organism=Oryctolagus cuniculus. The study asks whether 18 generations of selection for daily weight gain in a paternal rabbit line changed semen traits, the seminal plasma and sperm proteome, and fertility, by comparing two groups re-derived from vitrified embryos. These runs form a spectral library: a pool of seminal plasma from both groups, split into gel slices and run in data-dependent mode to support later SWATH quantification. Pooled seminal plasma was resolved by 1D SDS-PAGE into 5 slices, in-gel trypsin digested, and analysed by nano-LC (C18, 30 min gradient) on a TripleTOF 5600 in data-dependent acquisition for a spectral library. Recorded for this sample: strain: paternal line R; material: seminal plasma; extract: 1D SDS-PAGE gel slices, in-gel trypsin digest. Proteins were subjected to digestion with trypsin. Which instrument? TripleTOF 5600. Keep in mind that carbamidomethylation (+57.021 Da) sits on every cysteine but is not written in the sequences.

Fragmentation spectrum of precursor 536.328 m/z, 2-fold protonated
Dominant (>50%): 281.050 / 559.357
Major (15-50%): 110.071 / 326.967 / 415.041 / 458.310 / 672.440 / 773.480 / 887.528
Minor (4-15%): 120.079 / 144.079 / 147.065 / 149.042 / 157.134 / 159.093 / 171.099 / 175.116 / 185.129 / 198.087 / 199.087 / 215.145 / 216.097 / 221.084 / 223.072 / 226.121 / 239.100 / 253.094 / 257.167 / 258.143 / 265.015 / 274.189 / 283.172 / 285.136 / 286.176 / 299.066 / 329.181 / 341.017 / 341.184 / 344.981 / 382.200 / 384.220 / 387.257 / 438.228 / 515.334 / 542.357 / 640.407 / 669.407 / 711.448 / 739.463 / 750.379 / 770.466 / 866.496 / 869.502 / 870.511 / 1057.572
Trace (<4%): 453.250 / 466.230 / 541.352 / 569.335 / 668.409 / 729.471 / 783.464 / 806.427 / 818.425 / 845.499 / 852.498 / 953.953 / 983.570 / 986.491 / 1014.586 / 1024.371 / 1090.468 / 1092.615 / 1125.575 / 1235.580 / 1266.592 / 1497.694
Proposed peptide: ALNTITALVR, 0.99
Modifications: none
Share of listed intensity explained: 32%
From protein: Sphingomyelin phosphodiesterase (SMPD1, G1TA40)
Residues: 293-302
Organism: Oryctolagus cuniculus
Residues whose order the peaks leave open: A1-L2, A7-L8
Labelled peaks: 157.134 = a2; 175.116 = y1; 185.129 = b2; 274.189 = y2; 286.176 = internal ITA; 329.181 = internal LNT; 458.310 = y4; 541.352 = y5-H2O; 559.357 = y5; 672.440 = y6; 773.480 = y7; 870.511 = y8-NH3; 887.528 = y8; 983.570 = y9-NH3